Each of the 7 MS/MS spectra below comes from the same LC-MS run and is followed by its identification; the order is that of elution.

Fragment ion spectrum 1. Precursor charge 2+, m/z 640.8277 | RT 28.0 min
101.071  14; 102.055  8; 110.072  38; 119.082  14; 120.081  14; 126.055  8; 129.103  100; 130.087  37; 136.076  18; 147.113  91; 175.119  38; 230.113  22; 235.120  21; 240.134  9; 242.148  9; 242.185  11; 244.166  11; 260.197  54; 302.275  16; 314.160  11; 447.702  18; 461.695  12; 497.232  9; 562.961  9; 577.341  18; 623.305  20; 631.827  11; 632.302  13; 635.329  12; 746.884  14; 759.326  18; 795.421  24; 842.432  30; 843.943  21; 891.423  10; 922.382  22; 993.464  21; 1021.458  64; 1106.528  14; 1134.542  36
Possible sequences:
1. TQEERDYVLK [98%]
Calculated monoisotopic mass: 1279.6408 Da | Bonds covered: 5 of 9 | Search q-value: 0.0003 | Protein match: RNA helicase (Esi_0104_0010, D7FGZ5) | Residues: 406-415 | Species: Ectocarpus siliculosus | Measured neutral mass: 1279.641 Da
Assigned peaks: 101.071 immonium Q | 102.055 immonium E | 129.103 y1-18 | 130.087 y1-17 | 136.076 immonium Y | 147.113 y1 | 230.113 b2 | 242.185 y2-18 | 260.197 y2 | 461.695 b7^2 | 631.827 precursor-18^2 | 759.326 b6 | 922.382 b7 | 993.464 a8 | 1021.458 b8 | 1134.542 b9

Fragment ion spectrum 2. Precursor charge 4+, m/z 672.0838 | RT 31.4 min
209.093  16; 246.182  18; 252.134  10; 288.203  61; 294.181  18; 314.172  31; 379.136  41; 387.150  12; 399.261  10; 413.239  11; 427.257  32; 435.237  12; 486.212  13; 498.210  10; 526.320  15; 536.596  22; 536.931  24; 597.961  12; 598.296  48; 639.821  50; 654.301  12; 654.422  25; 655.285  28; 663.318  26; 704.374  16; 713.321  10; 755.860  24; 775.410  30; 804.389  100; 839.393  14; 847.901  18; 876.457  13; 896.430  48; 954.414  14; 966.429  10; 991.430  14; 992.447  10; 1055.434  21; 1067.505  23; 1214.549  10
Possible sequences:
1. EPAAKPQATPSPPKEEGKEDYPYR [90%]
Calculated monoisotopic mass: 2684.3082 Da | Bonds covered: 8 of 23 | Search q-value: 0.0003 | Protein match: Ankyrin repeat domain protein (Esi_0169_0059, D7FMG7) | Residues: 312-335 | Species: Ectocarpus siliculosus | Measured neutral mass: 2684.306 Da
Assigned peaks: 209.093 b2-18 | 435.237 y3 | 536.596 y13^3 | 536.931 y13^3 iso1 | 597.961 y15^3 | 598.296 y4 | 639.821 y23^4 | 704.374 b7-18 | 713.321 y5 | 755.860 y12^2 | 775.410 b8-18 | 804.389 y13^2 | 839.393 y14-17^2 | 847.901 y14^2 | 876.457 b9-18 | 896.430 y15^2

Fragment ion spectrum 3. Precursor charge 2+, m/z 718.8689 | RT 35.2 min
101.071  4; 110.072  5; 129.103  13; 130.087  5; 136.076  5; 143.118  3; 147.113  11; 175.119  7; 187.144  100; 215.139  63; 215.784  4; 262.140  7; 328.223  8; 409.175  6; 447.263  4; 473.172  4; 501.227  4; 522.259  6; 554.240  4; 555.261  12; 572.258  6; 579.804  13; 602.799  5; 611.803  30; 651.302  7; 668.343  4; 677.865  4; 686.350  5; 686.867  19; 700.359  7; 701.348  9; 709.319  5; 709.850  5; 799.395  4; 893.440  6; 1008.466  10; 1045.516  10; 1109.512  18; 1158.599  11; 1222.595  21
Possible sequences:
1. TILTDNKELM[+15.9949]DK [99%]
Calculated monoisotopic mass: 1435.7228 Da | Bonds covered: 10 of 11 | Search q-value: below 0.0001 | Protein match: FtsH protease (FTSH, D8LBE1) | Residues: 675-686 | Species: Ectocarpus siliculosus | Measured neutral mass: 1435.723 Da
Assigned peaks: 129.103 y1-18 | 130.087 y1-17 | 147.113 y1 | 187.144 a2 | 215.139 b2 | 262.140 y2 | 328.223 b3 | 409.175 y3 | 522.259 y4 | 555.261 y9^2 | 579.804 y10-64^2 | 602.799 y10-18^2 | 611.803 y10^2 | 651.302 y5 | 668.343 y11^2 | 686.867 precursor-64^2 | 893.440 y7 | 1008.466 y8 | 1045.516 y9-64 | 1109.512 y9 | 1158.599 y10-64 | 1222.595 y10

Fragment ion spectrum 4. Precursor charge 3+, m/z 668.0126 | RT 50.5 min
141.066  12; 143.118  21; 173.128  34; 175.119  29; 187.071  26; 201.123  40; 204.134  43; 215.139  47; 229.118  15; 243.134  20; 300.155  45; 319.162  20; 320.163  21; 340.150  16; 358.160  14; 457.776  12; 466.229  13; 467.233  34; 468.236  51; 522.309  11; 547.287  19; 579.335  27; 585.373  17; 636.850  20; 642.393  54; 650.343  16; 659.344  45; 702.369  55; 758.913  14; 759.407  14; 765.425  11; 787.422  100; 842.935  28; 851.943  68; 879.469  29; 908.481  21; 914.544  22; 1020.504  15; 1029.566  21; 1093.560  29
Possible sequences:
1. ADIEGIMDKDGSKGPTLVR [99%]
Calculated monoisotopic mass: 2001.0201 Da | Bonds covered: 12 of 18 | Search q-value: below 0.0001 | Protein match: Cytochrome c peroxidase, mitochondrial (Esi_0009_0009, D8LTK5) | Residues: 99-117 | Species: Ectocarpus siliculosus | Measured neutral mass: 2001.016 Da
Assigned peaks: 175.119 y1 | 187.071 b2 | 201.123 internal DI-28 | 215.139 internal TL | 229.118 internal DI | 243.134 internal IE | 300.155 b3 | 340.150 internal DIE-18 | 358.160 internal DIE | 457.776 y9^2 | 579.335 y11^2 | 585.373 y5 | 636.850 y12^2 | 642.393 y6 | 702.369 y13^2 | 758.913 y14^2 | 787.422 y15^2 | 842.935 y16-18^2 | 851.943 y16^2 | 908.481 y17^2 | 914.544 y9 | 1029.566 y10

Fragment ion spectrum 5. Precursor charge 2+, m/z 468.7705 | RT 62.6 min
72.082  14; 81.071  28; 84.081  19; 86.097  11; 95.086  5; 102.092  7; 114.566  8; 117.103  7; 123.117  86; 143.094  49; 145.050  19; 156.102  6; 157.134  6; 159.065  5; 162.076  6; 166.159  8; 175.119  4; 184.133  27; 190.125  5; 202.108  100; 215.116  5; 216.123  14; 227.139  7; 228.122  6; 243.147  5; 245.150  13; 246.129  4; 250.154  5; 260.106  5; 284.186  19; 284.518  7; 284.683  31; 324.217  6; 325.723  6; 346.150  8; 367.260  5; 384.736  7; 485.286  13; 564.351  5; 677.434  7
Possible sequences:
1. VC[+57.0215]LYLLR [90%]
Calculated monoisotopic mass: 935.5263 Da | Bonds covered: 3 of 6 | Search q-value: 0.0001 | Protein match: RPN1 N-terminal domain-containing protein (Esi_0044_0001, D8LN95) | Residues: 317-323 | Species: Ectocarpus siliculosus | Measured neutral mass: 935.526 Da
Assigned peaks: 72.082 immonium V | 86.097 immonium L/I | 175.119 y1 | 260.106 b2 | 564.351 y4 | 677.434 y5

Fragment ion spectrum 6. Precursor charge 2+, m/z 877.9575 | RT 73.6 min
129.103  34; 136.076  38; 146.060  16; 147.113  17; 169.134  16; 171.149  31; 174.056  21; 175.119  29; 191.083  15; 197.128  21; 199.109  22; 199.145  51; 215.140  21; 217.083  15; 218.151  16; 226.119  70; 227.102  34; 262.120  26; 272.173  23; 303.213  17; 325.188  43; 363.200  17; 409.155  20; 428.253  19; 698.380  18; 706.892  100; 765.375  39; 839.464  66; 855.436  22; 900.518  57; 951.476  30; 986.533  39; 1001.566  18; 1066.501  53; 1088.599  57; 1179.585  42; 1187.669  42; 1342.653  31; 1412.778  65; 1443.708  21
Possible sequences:
1. VVLTYLDSVTSVDTSR [90%]
Calculated monoisotopic mass: 1753.9098 Da | Bonds covered: 9 of 15 | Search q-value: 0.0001 | Protein match: Coatomer protein complex, beta sub-unit (CPC13, D8LDW2) | Residues: 271-286 | Species: Ectocarpus siliculosus | Measured neutral mass: 1753.900 Da
Assigned peaks: 136.076 immonium Y | 171.149 a2 | 175.119 y1 | 199.145 b2 | 363.200 y3 | 765.375 y7 | 951.476 y9 | 1066.501 y10 | 1179.585 y11 | 1342.653 y12 | 1443.708 y13

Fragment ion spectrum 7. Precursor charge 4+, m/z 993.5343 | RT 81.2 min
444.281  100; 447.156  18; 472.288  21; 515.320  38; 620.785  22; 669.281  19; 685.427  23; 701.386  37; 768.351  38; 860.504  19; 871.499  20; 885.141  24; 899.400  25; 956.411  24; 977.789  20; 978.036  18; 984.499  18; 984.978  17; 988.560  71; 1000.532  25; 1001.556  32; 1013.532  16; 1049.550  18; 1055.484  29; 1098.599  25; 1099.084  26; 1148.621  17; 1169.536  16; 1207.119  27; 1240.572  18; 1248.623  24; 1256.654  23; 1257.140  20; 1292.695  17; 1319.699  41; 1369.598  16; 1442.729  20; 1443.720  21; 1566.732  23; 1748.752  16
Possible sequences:
1. VRNLTYLQPFSPM[+15.9949]LVVAHTNDVALFKEGLPASDAIK [90%]
Calculated monoisotopic mass: 3970.1026 Da | Bonds covered: 10 of 35 | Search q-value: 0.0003 | Protein match: Spondin domain-containing protein (Esi_0057_0084, D7G4K4) | Residues: 26-61 | Species: Ectocarpus siliculosus | Measured neutral mass: 3970.108 Da
Assigned peaks: 701.386 y7 | 860.504 b7 | 871.499 y9 | 988.560 b8 | 1000.532 y10 | 1013.532 y19^2 | 1098.599 y21^2 | 1207.119 b21^2 | 1256.654 b22^2 | 1319.699 b11
Looks chimeric with: DDSHTIVMGVNAETYDPSM[+15.9949]DLVSC[+57.0215]ASC[+57.0215]TTNGLAPTVK [z=4] - 444.281 y4 | 515.320 y5 | 669.281 b6 | 685.427 y7 | 768.351 b7 | 899.400 b8 | 956.411 b9 | 1055.484 b10 | 1240.572 b12 | 1248.623 y12 | 1566.732 y15 | 1748.752 b16

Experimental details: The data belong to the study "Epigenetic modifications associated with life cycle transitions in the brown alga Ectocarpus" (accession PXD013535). Derived from Ectocarpus siliculosus. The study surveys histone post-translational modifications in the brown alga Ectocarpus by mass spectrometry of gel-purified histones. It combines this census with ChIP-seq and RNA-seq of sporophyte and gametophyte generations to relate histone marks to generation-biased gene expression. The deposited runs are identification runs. Recorded for this sample: strain: Ec32; material: histones from isolated nuclei; extract: acid-extracted histones, SDS-PAGE gel band, protease digest. Enzymatic digestion was performed using trypsin. Fragmentation by HCD; spectra measured on Q Exactive HF-X.